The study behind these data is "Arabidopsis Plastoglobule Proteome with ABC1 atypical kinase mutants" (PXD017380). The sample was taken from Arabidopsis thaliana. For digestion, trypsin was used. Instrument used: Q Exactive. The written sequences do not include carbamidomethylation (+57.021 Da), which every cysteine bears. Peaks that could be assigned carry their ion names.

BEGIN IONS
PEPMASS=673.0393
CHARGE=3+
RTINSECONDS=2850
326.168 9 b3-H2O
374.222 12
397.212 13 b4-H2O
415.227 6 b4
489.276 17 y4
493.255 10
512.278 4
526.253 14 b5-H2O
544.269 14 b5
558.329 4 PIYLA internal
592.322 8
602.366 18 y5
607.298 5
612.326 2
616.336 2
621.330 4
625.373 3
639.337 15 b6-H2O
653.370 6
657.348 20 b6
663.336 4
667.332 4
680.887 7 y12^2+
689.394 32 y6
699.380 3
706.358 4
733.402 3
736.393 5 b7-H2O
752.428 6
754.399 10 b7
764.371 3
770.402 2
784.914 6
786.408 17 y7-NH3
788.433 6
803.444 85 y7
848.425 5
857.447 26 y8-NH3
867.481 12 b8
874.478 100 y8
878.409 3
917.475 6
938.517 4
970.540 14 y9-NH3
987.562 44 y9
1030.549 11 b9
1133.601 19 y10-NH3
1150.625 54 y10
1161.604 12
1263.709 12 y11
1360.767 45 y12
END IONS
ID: EITAELPIYLANSLNSLR
Estimated confidence: 99%
Modifications: none
Formula: C90H149N23O29
Share of listed intensity explained: 83%
Bond coverage: 11 of 17
Observed mass: 2016.096 Da
Order taken from the database: E1-A4, N15-R18